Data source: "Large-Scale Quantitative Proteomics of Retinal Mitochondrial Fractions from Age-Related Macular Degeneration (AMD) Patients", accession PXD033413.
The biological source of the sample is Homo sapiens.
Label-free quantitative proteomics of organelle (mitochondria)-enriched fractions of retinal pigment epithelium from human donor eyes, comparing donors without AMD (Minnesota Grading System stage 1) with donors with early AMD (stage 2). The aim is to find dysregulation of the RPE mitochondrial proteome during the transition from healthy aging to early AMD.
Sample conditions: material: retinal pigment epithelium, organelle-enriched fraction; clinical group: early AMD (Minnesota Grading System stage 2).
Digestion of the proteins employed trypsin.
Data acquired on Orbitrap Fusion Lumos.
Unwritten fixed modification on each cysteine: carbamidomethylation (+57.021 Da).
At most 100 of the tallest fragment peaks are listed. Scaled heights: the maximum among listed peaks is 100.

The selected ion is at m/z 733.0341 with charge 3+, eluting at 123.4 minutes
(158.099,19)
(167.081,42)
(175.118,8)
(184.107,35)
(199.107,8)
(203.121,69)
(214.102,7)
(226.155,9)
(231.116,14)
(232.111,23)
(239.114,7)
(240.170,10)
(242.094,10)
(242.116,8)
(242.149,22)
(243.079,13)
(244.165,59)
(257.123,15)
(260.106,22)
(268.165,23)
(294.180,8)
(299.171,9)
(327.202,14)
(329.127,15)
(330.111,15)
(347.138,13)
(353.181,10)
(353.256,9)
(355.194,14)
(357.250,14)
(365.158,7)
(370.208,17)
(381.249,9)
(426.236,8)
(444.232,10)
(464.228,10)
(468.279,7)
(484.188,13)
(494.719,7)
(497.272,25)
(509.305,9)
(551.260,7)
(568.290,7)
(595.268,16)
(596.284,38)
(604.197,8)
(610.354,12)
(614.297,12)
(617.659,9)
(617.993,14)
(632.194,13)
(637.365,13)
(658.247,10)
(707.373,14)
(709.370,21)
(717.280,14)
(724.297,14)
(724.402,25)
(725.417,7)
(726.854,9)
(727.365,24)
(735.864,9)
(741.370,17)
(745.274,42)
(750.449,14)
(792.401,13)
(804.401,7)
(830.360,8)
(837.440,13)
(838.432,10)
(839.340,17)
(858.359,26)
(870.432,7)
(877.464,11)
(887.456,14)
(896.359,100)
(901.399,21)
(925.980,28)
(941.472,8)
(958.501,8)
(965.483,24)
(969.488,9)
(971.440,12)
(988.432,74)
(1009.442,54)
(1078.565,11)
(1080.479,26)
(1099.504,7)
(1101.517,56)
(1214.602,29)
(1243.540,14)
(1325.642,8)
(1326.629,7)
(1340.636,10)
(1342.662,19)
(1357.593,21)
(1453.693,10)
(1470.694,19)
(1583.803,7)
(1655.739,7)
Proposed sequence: QMSPGIIQQLLSCSCHLPK (very high)
Mods: only the fixed ones
Chemical formula: C93H157N27O28S3
Calculated monoisotopic mass: 2196.0854 Da
Precursor mass error: -2.2 ppm
Bond coverage: 13 of 18
From protein: Zinc transporter ZIP12 (SLC39A12, Q504Y0)
Residues: 335-353
Protein's organism: Homo sapiens
Stretches of unproven order: Q1-M2, G5-I6, S14-H16, P18-K19
Marked peaks: y2 = 244.165 | y3 = 357.250 | y6 = 741.370 | y7 = 901.399 | y8 = 988.432 | y8^2 = 494.719 | y9 = 1101.517 | y9^2 = 551.260 | y10 = 1214.602 | y11 = 1342.662 | y12^2 = 735.864 | y13 = 1583.803 | y13^2 = 792.401 | y15^2 = 877.464 | y16^2 = 925.980 | y16^3 = 617.659 | y17^2 = 969.488 | b2 = 260.106 | b3 = 347.138 | b6 = 614.297 | y2-18 = 226.155 | y11-17 = 1325.642 | y12-17 = 1453.693 | y12-18^2 = 726.854 | b2-18 = 242.094 | b2-17 = 243.079 | b3-18 = 329.127 | b3-17 = 330.111 | b5-17 = 484.188 | b6-18 = 596.284 | b7-18 = 709.370 | b9-18 = 965.483 | b10-18 = 1078.565 | a2 = 232.111 | precursor-17^3 = 727.365 | internal PGI = 268.165 | internal SPGI = 355.194 | internal IQQ = 370.208 | internal PGII = 381.249 | internal PGIIQ = 509.305 | internal PGIIQQ = 637.365 | y16^3 isotope = 617.993